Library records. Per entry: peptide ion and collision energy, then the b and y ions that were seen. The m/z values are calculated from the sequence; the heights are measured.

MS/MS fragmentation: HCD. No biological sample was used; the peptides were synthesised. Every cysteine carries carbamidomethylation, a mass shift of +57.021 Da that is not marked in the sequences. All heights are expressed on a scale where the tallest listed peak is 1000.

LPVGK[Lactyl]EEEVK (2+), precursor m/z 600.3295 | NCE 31
x=147.113 y=235 y1
x=211.144 y=291 b2
x=246.181 y=173 y2
x=310.213 y=62 b3
x=367.234 y=11 b4
x=375.224 y=39 y3
x=417.216 y=6 y6++
x=445.727 y=1 y7++
x=477.743 y=3 b8++
x=495.261 y=72 y8++
x=504.266 y=51 y4
x=527.277 y=3 b9++
x=543.787 y=1000 y9++
x=567.350 y=25 b5
x=633.309 y=104 y5
x=696.393 y=17 b6
x=825.435 y=37 b7
x=833.425 y=38 y6
x=890.447 y=569 y7
x=954.478 y=61 b8
x=989.515 y=362 y8
x=1053.546 y=18 b9
x=1086.568 y=147 y9

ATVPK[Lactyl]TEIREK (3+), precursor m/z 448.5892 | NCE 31
x=147.113 y=107 y1
x=173.092 y=165 b2
x=273.174 y=35 y4++
x=276.155 y=14 y2
x=432.257 y=23 y3
x=488.277 y=83 y7++
x=534.806 y=5 b9++
x=536.803 y=1000 y8++
x=545.341 y=39 y4
x=569.329 y=9 b5
x=586.338 y=178 y9++
x=636.862 y=22 y10++
x=670.377 y=4 b6
x=674.383 y=30 y5
x=775.431 y=117 y6
x=975.547 y=38 y7
x=1068.605 y=3 b9
x=1072.600 y=28 y8

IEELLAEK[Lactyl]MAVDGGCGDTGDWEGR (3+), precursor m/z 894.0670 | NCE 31
x=175.119 y=567 y1
x=181.095 y=33 y3++
x=232.140 y=736 y2
x=243.134 y=765 b2
x=360.159 y=7 y6++
x=361.183 y=406 y3
x=372.177 y=958 b3
x=485.261 y=636 b4
x=499.774 y=173 b8++
x=547.262 y=948 y4
x=576.722 y=25 y10++
x=598.345 y=273 b5
x=605.233 y=112 y11++
x=633.744 y=42 y12++
x=662.289 y=230 y5
x=669.382 y=169 b6
x=719.311 y=570 y6
x=798.424 y=616 b7
x=820.358 y=1000 y7
x=935.385 y=282 y8
x=941.888 y=33 y17++
x=992.407 y=753 y9
x=998.540 y=531 b8
x=1129.581 y=146 b9
x=1200.618 y=60 b10
x=1209.459 y=221 y11
x=1266.480 y=328 y12
x=1299.687 y=50 b11
x=1961.883 y=30 b18

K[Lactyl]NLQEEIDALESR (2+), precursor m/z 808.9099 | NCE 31
x=175.119 y=415 y1
x=262.151 y=326 y2
x=315.166 y=1000 b2
x=345.674 y=9 y6++
x=391.194 y=162 y3
x=428.250 y=540 b3
x=504.278 y=132 y4
x=521.756 y=17 b8++
x=531.259 y=6 y9++
x=556.309 y=164 b4
x=575.315 y=368 y5
x=678.338 y=3 b11++
x=685.352 y=108 b5
x=690.342 y=349 y6
x=803.426 y=349 y7
x=814.394 y=42 b6
x=932.468 y=303 y8
x=1061.511 y=400 y9
x=1189.570 y=347 y10
x=1226.626 y=12 b10
x=1302.654 y=311 y11
x=1355.669 y=11 b11
x=1416.697 y=187 y12

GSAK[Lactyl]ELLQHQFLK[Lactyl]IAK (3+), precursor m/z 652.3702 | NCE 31
x=145.061 y=388 b2
x=147.113 y=655 y1
x=216.098 y=42 b3
x=218.150 y=618 y2
x=331.234 y=178 y3
x=396.255 y=56 y6++
x=528.814 y=1000 y8++
x=531.350 y=50 y4
x=592.843 y=120 y9++
x=644.434 y=204 y5
x=649.385 y=433 y10++
x=658.341 y=29 b6
x=705.927 y=763 y11++
x=770.448 y=839 y12++
x=791.503 y=213 y6
x=869.480 y=46 b14++
x=870.506 y=618 y13++
x=906.025 y=219 y14++
x=919.561 y=127 y7
x=1036.542 y=146 b9
x=1056.620 y=83 y8

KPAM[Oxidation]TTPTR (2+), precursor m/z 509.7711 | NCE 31
x=175.119 y=238 y1
x=226.155 y=213 b2
x=276.167 y=30 y2
x=297.192 y=68 b3
x=361.679 y=24 y6++
x=373.219 y=150 y3
x=445.724 y=1000 y8++
x=474.267 y=108 y4
x=545.275 y=34 b5
x=575.315 y=206 y5
x=722.350 y=366 y6
x=793.387 y=739 y7
x=844.423 y=47 b8
x=890.440 y=573 y8

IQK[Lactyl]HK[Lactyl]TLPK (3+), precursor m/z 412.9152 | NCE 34
x=147.113 y=267 y1
x=242.150 y=53 b2
x=244.166 y=1000 y2
x=290.166 y=6 b4++
x=329.710 y=7 y5++
x=357.250 y=79 y3
x=390.224 y=7 b5++
x=398.240 y=115 y6++
x=440.748 y=37 b6++
x=442.266 y=26 b3
x=458.297 y=75 y4
x=497.290 y=11 b7++
x=498.298 y=78 y7++
x=545.816 y=8 b8++
x=562.327 y=13 y8++
x=579.325 y=21 b4
x=658.413 y=144 y5
x=779.441 y=15 b5
x=795.472 y=157 y6
x=880.489 y=60 b6
x=995.588 y=7 y7

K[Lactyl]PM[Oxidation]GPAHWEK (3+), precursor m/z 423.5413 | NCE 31
x=147.113 y=571 y1
x=223.109 y=200 b3++
x=251.620 y=65 b4++
x=276.155 y=331 y2
x=298.176 y=202 b2
x=300.147 y=251 b5++
x=300.150 y=251 y4++
x=384.195 y=72 y6++
x=404.195 y=64 b7++
x=412.706 y=189 y7++
x=445.212 y=74 b3
x=462.235 y=347 y3
x=486.224 y=354 y8++
x=497.234 y=46 b8++
x=502.233 y=154 b4
x=534.750 y=1000 y9++
x=561.755 y=106 b9++
x=599.286 y=158 b5
x=599.294 y=158 y4
x=670.323 y=200 b6
x=670.331 y=200 y5
x=767.383 y=105 y6
x=807.382 y=22 b7
x=824.405 y=332 y7
x=971.440 y=56 y8

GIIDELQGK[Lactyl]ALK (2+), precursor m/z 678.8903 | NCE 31
x=147.113 y=611 y1
x=171.113 y=1000 b2
x=260.197 y=296 y2
x=284.197 y=195 b3
x=331.234 y=176 y3
x=358.719 y=7 y6++
x=528.266 y=448 b5
x=531.350 y=39 y4
x=588.372 y=525 y5
x=593.838 y=93 y10++
x=716.430 y=337 y6
x=769.409 y=25 b7
x=829.514 y=618 y7
x=958.557 y=259 y8
x=1026.547 y=99 b9
x=1073.584 y=791 y9
x=1097.584 y=16 b10
x=1186.668 y=81 y10